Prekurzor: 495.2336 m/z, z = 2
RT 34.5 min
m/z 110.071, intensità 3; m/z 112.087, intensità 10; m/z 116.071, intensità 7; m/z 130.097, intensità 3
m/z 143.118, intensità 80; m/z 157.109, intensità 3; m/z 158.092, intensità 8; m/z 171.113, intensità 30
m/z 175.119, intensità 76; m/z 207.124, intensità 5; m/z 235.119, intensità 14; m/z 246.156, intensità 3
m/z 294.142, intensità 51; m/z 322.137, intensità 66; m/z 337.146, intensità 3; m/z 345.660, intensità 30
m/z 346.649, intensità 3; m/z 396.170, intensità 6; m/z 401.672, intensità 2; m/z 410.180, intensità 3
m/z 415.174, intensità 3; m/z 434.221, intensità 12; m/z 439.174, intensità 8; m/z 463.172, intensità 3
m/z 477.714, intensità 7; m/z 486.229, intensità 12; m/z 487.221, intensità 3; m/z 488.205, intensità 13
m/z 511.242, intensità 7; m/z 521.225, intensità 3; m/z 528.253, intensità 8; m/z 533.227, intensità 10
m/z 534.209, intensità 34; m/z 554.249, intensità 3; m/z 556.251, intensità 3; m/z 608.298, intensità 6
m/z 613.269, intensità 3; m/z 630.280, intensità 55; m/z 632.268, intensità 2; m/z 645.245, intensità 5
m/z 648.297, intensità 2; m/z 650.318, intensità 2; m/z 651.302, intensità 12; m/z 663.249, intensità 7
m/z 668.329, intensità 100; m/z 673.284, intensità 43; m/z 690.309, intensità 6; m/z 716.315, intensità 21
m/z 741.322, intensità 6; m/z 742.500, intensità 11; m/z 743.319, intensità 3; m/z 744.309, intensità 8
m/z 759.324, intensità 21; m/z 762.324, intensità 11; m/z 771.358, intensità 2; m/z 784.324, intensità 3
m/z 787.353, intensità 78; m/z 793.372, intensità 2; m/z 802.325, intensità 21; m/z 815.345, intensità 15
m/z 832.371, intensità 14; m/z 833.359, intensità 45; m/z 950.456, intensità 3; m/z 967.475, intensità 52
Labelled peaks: 175.119 [y1]; 246.156 [y2]; 434.221 [y4]; 668.329 [y6]; 410.180 [y7^2]; 171.113 [b2]; 322.137 [b3]; 556.251 [b5]; 613.269 [b6]; 744.309 [b7]; 815.345 [b8]; 157.109 [y1-H2O]; 158.092 [y1-NH3]; 554.249 [y5-NH3]; 651.302 [y6-NH3]; 802.325 [y7-NH3]; 401.672 [y7-NH3^2]; 143.118 [a2]; 294.142 [a3]; 528.253 [a5]; 716.315 [a7]; 787.353 [a8]; 486.229 [precursor-H2O^2]; 207.124 [int PH-CO]; 235.119 [int PH]; 110.071 [Imm-H]; 112.087 [Imm-R-NH3]
Candidate: GIEPHGMAR, carrying a sodium ion in place of a proton (+21.982 Da) at an undetermined site (confidence 0.90)

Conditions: The biological material was derived from Cercospora armoraciae. This study characterises the proteins in droplet exudate produced by the horseradish leaf spot pathogen Cercospora armoraciae grown on potato dextrose agar, to explore the exudate's possible role in virulence. A single pooled exudate sample was analysed by shotgun proteomics, with no comparison groups. Sample details: material: hyphal exudate droplets; medium: potato dextrose agar; time: 20 days growth. Enzymatic digestion was performed using trypsin. Instrument used: Orbitrap Fusion Lumos.